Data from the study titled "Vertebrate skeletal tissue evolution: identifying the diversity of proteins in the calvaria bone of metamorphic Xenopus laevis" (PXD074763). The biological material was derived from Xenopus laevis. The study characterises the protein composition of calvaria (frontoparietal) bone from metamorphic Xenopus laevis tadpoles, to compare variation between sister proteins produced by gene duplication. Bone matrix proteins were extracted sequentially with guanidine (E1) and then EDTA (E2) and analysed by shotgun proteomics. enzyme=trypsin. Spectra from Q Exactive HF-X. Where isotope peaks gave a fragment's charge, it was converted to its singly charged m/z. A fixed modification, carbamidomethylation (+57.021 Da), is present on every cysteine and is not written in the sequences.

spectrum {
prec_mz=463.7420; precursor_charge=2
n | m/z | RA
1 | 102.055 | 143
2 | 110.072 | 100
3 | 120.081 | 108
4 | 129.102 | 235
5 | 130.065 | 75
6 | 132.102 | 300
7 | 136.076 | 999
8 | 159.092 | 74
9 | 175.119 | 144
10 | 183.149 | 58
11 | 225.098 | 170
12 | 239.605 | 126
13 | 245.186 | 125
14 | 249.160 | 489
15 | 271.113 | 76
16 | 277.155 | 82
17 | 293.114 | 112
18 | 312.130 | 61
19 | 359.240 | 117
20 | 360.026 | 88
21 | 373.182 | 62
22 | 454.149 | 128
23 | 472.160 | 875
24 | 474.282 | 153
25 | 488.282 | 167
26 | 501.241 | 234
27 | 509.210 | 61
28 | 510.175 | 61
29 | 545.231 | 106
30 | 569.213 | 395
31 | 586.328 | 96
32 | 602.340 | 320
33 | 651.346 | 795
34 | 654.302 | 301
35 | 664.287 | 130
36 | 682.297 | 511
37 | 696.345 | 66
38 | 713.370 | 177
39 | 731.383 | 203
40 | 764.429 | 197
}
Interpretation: SHSCPLIL (confident, 99%)
PTMs: only the fixed ones
Molecular formula: C40H67N11O12S
Error: +0.3 ppm
Bonds covered: 6 of 7
Residues whose order the peaks leave open: S1-H2
Peaks accounted for:
| m/z | ion |
|---|---|
| 472.160 | b4 |
| 682.297 | b6 |
| 569.213 | b5 |
| 654.302 | a6 |
| 132.102 | y1 |
| 225.098 | b2 |
| 664.287 | b6-H2O |
| 454.149 | b4-H2O |
| 245.186 | y2 |
| 110.072 | imm H |
| 312.130 | b3 |